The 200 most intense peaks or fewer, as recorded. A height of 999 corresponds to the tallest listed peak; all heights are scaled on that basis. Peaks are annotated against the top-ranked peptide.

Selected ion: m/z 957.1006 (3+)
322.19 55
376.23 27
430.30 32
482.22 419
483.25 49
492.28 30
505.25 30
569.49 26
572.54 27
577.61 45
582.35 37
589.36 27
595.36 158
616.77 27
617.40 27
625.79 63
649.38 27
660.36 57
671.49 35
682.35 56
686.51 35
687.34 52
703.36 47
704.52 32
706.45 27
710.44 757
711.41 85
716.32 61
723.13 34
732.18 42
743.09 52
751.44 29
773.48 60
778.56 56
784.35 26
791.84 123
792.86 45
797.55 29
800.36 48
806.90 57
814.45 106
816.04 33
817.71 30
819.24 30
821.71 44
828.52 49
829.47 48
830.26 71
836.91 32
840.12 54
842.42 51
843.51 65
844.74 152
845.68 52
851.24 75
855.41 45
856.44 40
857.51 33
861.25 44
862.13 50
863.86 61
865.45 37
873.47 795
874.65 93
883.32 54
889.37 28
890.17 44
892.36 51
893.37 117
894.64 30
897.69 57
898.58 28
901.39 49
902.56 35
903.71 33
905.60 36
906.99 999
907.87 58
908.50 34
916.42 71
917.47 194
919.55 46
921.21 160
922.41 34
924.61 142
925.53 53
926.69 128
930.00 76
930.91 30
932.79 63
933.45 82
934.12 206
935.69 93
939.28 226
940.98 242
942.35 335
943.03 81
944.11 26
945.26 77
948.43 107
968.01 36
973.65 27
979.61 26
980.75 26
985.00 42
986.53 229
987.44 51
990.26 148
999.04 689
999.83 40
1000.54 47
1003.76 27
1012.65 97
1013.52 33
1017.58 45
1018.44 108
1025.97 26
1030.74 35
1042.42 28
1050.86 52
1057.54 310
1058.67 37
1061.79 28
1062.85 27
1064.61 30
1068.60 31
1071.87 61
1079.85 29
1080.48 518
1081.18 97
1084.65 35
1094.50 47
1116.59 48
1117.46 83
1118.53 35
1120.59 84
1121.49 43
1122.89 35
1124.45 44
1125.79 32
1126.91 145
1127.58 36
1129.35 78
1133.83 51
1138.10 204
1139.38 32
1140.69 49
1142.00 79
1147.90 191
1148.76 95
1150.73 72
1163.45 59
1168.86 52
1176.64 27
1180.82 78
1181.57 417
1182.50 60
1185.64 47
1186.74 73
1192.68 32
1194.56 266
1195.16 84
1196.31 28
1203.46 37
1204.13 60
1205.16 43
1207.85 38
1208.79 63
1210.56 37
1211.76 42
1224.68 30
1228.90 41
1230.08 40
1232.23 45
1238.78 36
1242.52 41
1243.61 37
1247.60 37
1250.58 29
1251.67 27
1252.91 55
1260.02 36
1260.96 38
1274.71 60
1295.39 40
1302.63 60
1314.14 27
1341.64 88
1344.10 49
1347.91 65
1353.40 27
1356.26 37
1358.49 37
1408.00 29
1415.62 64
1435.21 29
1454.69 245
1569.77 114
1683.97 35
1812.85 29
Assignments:
322.19 → y2
430.30 → a2
482.22 → y3
483.25 → y3 M+1
595.36 → y4
710.44 → y5
711.41 → y5 M+1
844.74 → y13 2+
855.41 → y6-H2O
873.47 → y6
874.65 → y6 M+1
906.99 → b13 2+
917.47 → b6
926.69 → y14 2+
933.45 → b14-H2O 2+
942.35 → b14 2+
986.53 → y7
987.44 → y7 M+1
990.26 → b15-H2O 2+
999.04 → b15 2+
1000.54 → b7-H2O
1018.44 → b7
1057.54 → y8
1058.67 → y8 M+1
1080.48 → b16 2+
1138.10 → b17 2+
1181.57 → b8
1182.50 → b8 M+1
1194.56 → b18 2+
1341.64 → b9
1415.62 → y11
1454.69 → b10
1569.77 → b11
1812.85 → b13
Top hit: [TMT6plex]-VENTDETYC[Carbamidomethyl]IDNEALYDIC[Carbamidomethyl]FR
Assignment confidence: very high, 99%
Close rivals: none in contention
Mods: a TMT 6/10/11-plex tag on the N-terminus, carbamidomethylation on C9 and carbamidomethylation on C19; Formula: C120[13C]4H186N29[15N]O44S2; Explained intensity: 48%; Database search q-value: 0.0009; Cleavage: one end was not made by the enzyme; Order not fixed by the main ion series: V1-E6, N12-E13, F20-R21

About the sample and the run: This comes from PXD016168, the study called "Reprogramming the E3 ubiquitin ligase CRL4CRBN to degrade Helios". Origin (species): Homo sapiens. Sample details: run type: fraction series; strain: Jurkat; material: cells; health: T-cell acute lymphoblastic leukemia cell line; time: 4 hours; tmt channels: vehicle (DMSO) x3, ALV1 1 µM, ALV2 1 µM; fraction: 22. Digestion of the proteins employed trypsin. Precursors were fragmented using CID; instrument: Orbitrap Fusion Lumos. Fragments were measured at unit resolution, so match them within 0.5 m/z.